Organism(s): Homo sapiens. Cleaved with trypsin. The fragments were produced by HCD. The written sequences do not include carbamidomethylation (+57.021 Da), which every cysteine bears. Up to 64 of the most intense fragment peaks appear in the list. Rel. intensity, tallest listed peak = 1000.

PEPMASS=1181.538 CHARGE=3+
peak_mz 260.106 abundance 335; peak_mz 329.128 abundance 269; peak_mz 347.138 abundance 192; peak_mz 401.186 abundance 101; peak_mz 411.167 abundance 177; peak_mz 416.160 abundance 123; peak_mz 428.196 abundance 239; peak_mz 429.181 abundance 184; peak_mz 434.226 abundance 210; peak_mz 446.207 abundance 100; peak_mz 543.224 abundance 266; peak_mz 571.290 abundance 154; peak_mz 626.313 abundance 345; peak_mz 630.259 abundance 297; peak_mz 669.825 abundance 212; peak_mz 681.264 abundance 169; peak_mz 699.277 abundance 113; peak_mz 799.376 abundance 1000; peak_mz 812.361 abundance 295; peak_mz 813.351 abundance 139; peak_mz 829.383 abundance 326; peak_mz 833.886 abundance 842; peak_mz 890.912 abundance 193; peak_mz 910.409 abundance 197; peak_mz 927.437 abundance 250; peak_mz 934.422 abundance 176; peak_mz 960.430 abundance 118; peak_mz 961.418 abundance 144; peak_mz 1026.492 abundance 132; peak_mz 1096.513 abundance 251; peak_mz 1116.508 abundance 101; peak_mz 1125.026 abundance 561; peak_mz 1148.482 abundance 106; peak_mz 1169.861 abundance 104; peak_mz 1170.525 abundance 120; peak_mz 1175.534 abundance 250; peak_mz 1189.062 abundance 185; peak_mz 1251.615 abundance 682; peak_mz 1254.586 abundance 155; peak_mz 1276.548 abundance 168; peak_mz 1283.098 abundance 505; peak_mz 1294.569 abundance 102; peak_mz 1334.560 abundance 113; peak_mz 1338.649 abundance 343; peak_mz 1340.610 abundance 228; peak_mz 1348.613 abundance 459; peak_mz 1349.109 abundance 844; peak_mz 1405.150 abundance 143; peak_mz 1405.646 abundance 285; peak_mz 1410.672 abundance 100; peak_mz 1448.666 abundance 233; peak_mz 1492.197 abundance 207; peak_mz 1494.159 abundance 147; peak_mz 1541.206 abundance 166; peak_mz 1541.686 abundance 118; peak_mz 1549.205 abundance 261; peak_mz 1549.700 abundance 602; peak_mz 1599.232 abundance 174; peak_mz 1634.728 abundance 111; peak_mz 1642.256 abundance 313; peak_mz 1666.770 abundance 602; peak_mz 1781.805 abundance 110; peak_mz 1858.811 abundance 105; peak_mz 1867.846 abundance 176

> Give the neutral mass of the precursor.
M = (m/z − 1.00728) × 3 = 3541.592 Da.

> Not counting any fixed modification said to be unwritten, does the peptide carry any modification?
No.

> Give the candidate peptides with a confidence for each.
1) QMSVNSSIMGMQGPNLSNPCASPQVQPMHSEAK | 0.99

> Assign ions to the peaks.
260.106 [b(2)+] | 329.128 [b(3)-H2O+] | 347.138 [b(3)+] | 416.160 [internal-PCAS] | 428.196 [b(4)-H2O+] | 429.181 [b(4)-NH3+] | 434.226 [y(4)+] | 446.207 [b(4)+] | 543.224 [b(5)-NH3+] | 571.290 [y(5)+] | 626.313 [y(11)++] | 630.259 [b(6)-NH3+] | 669.825 [y(12)++] | 799.376 [y(7)+] | 829.383 [b(8)-H2O+] | 833.886 [y(15)++] | 890.912 [y(16)++] | 910.409 [y(8)-NH3+] | 927.437 [y(8)+] | 934.422 [y(17)++] | 960.430 [b(9)-H2O+] | 961.418 [b(9)-NH3+] | 1096.513 [y(20)++] | 1116.508 [y(21)-NH3++] | 1125.026 [y(21)++] | 1148.482 [b(11)-H2O+] | 1175.534 [prec-H2O+++] | 1189.062 [y(22)++] | 1251.615 [y(11)+] | 1254.586 [y(23)++] | 1276.548 [b(12)-H2O+] | 1283.098 [y(24)++] | 1294.569 [b(12)+] | 1334.560 [b(13)-NH3+] | 1338.649 [y(12)+] | 1348.613 [y(25)++] | 1349.109 [y(25)++ iso1] | 1405.150 [y(26)++] | 1405.646 [y(26)++ iso1] | 1448.666 [y(27)++] | 1492.197 [y(28)++] | 1549.205 [y(29)++] | 1549.700 [y(29)++ iso1] | 1642.256 [y(31)++] | 1666.770 [y(15)+] | 1858.811 [b(18)-H2O+] | 1867.846 [y(17)+]

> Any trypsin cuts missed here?
None present.

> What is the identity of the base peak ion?
The annotation at m/z 799.376 is y(7)+, which stands for the last 7 residues (PMHSEAK), charge 1+.

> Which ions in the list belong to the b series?
b2, b3, b4 and b12.

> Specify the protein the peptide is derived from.
Cyclic AMP-responsive element-binding protein 5 (CREB5, Q02930), residues 201 to 233.